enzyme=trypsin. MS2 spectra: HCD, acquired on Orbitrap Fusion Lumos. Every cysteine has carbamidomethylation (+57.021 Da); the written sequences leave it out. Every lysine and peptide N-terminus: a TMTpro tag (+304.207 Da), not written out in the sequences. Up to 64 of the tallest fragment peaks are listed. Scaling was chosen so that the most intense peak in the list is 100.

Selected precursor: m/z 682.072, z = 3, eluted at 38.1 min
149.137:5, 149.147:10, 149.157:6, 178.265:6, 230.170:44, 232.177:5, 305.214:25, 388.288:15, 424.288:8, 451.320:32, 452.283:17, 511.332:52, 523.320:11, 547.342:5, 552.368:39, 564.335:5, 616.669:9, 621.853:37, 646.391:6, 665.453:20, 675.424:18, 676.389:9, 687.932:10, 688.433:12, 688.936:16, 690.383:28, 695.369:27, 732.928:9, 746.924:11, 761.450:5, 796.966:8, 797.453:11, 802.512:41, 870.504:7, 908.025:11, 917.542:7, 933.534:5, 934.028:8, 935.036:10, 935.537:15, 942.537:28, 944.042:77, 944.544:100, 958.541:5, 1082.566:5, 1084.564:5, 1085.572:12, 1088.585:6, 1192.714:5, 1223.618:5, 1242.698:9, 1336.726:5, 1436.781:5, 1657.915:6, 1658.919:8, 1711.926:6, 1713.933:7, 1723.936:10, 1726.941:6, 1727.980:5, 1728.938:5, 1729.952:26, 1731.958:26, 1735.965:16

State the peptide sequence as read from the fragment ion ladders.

Precursor m/z 682.072, charge 3+, neutral mass 2043.194 Da.

The y series goes from the C-terminus, and its starting value is water plus a proton (19.018):
y1 451.320: +432.302 = K(+304.21)
y2 552.368: +101.048 = T
y3 665.453: +113.085 = L/I
y4 802.512: +137.059 = H
y5 917.542: +115.030 = D
Beyond the last y ion, up to the whole peptide (MH+): 1126.66 = residues not identified by this step

b series (read from the N-terminus; start 1.007, a proton):
b1 452.283: +451.276 = F with the terminal +304.21
b2 523.320: +71.037 = A
b4 695.369: +172.049 = a gap consistent with D + G
b6 1242.698: +547.329 = a gap consistent with D + K(+304.21)

Between the cleavages of b 695.369 and y 917.542, by the precursor mass: 432.30 = K(+304.21)

These steps get as far as FA{172.049}KDHLTK, leaving the gaps open. Each L may be isoleucine.

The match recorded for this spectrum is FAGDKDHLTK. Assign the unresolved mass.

172.049: GD, 172.048 by calculation
Calculated mass 2043.193 Da; observed 2043.194 Da.

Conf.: secure, 99%
Peak identities: y4 802.512; y2 552.368; b6++ 621.853; y1 451.320; b7++ 690.383; b4 695.369; intact tag 305.214; y3 665.453; y6++ 675.424; b1 452.283; b8++ 746.924; b2 523.320; b9++ 797.453; b6 1242.698; a1 424.288; y9++ 796.966; y5 917.542; y8++ 761.450; b5++ 564.335